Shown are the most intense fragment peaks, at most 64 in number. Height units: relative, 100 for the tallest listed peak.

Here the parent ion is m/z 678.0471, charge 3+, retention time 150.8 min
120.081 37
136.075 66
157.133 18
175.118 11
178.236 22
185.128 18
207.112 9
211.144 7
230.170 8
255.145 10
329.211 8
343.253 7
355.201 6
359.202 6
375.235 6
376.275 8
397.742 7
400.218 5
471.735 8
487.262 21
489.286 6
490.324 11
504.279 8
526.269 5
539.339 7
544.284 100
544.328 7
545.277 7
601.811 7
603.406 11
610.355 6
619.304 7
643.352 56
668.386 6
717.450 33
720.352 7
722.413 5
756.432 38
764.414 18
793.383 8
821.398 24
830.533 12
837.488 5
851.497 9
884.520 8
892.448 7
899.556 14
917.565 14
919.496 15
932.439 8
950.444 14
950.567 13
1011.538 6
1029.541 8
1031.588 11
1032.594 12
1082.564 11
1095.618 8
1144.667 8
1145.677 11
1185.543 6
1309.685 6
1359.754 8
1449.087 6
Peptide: LANTPLIAGVYYIVGGASPR 0.99
Modified residues: none
Monoisotopic mass: 2031.1153 Da
Bond coverage: 13 of 19
Organism: Felis catus
Peak labels: {"175.118": "y1", "359.202": "y3", "487.262": "y5", "544.284": "y6", "643.352": "y7", "756.432": "y8", "919.496": "y9", "1082.564": "y10", "1309.685": "y13", "185.128": "b2", "400.218": "b4", "610.355": "b6", "851.497": "b9", "950.567": "b10", "255.145": "y2-NH3", "207.112": "y4-NH3++", "526.269": "y6-H2O", "1095.618": "b11-H2O", "157.133": "a2", "211.144": "internal PL", "136.075": "imm Y"}

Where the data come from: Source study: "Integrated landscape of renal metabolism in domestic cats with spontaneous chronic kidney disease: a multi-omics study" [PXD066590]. The sample is from Felis catus. Sample details: material: kidney medulla. Digested with trypsin. Run on Orbitrap Fusion Lumos.